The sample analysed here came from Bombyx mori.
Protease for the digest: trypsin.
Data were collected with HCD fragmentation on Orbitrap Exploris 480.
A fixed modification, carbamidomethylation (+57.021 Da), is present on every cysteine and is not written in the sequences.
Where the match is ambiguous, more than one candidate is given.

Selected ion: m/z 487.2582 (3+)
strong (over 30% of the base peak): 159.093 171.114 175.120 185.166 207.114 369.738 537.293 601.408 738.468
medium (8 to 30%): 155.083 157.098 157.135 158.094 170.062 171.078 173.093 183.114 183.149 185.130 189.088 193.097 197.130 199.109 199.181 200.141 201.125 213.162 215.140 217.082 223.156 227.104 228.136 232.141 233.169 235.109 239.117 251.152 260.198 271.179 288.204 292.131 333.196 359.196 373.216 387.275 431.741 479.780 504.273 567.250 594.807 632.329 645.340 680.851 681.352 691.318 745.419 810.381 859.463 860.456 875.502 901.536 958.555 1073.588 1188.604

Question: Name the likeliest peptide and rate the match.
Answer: VATDDGYHLTVLR
Reliability: 0.99
Other candidates: none found

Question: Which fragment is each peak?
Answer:
mz,ion
155.083,internal AT-H2O
158.094,y1-NH3
171.114,b2
173.093,internal AT
175.120,y1
183.114,internal TV-H2O
185.166,internal VL-CO
189.088,internal TD-CO
197.130,internal LT-H2O
201.125,internal TV
213.162,internal VL
215.140,internal LT
217.082,internal TD
223.156,internal HL-CO
251.152,internal HL
271.179,y2-NH3
288.204,y2
369.738,y6 2+
387.275,y3
479.780,y8 2+
537.293,y9 2+
594.807,y10 2+
601.408,y5
645.340,y11 2+
680.851,y12 2+
681.352,y12 2+ 13C
738.468,y6
901.536,y7
958.555,y8
1073.588,y9
1188.604,y10

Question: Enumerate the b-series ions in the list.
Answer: b2.